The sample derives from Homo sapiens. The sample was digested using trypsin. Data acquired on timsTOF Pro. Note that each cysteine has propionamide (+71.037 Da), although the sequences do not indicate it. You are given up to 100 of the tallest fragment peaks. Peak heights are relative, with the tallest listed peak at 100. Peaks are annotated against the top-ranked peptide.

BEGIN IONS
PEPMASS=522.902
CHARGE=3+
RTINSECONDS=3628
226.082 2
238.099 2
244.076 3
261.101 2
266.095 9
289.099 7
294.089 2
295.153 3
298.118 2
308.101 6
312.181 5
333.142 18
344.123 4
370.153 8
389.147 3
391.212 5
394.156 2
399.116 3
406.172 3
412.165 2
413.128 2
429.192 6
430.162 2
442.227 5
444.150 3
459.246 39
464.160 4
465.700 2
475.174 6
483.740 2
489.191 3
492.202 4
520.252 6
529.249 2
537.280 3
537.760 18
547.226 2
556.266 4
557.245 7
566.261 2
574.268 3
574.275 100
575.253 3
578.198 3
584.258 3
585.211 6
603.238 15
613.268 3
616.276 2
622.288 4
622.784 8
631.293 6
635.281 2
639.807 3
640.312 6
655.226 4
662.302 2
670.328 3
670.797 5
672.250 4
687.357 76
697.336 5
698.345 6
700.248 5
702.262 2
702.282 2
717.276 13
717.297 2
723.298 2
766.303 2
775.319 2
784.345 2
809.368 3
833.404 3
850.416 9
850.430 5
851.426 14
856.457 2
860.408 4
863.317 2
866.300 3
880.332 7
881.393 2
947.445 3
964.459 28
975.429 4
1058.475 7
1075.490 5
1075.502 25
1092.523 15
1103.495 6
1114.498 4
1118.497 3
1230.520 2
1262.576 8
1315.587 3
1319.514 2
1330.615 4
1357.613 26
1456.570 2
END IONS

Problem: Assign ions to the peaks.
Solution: 312.181 y2, 459.246 y3, 574.275 y4, 687.357 y5, 850.416 y6, 964.459 y7, 1092.523 y8, 639.807 y9^2, 289.099 b2, 475.174 b3, 603.238 b4, 717.276 b5, 880.332 b6, 295.153 y2-17, 442.227 y3-17, 556.266 y4-18, 557.245 y4-17, 670.328 y5-17, 833.404 y6-17, 947.445 y7-17, 1075.490 y8-17, 537.760 y8-18^2, 631.293 y9-17^2, 700.248 b5-17, 863.317 b6-17, 975.429 b7-18, 261.101 a2, 406.172 internal-QNY, 429.192 internal-WQN, 489.191 internal-CWQ

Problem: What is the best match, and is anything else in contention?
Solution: NCWQNYLDFHR
Confidence in the match: very high